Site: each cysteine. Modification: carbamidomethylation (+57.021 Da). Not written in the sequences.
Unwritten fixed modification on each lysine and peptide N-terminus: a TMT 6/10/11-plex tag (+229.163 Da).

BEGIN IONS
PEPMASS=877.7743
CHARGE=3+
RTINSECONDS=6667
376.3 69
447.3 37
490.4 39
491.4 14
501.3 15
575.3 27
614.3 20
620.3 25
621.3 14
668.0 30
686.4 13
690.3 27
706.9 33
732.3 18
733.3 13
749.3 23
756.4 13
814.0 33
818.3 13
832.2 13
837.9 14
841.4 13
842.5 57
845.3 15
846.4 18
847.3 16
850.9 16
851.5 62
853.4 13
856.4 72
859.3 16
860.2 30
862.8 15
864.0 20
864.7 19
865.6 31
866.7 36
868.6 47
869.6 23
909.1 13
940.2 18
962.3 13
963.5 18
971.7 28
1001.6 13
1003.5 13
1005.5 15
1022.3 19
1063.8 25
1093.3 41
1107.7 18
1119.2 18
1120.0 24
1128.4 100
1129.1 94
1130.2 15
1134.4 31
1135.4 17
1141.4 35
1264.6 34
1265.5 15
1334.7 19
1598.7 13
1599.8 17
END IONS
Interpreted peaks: 376.3 = y1, 447.3 = y2, 575.3 = y3, 668.0 = b9 2+, 686.4 = b4, 690.3 = y4, 749.3 = b10 2+, 814.0 = b11 2+, 971.7 = b14 2+, 1003.5 = a7, 1005.5 = y7, 1093.3 = b16 2+, 1128.4 = b17 2+, 1134.4 = y8, 1135.4 = y8 isotope, 1334.7 = b9
Proposed peptide: LLTETEDW(+3.99)LYEEGEDQAK (very low)

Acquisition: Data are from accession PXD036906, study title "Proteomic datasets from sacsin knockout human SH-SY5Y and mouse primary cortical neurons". Sample source (organism): Mus musculus. Proteolysis: trypsin. Fragmentation = CID. Fragment tolerance: 0.5 m/z.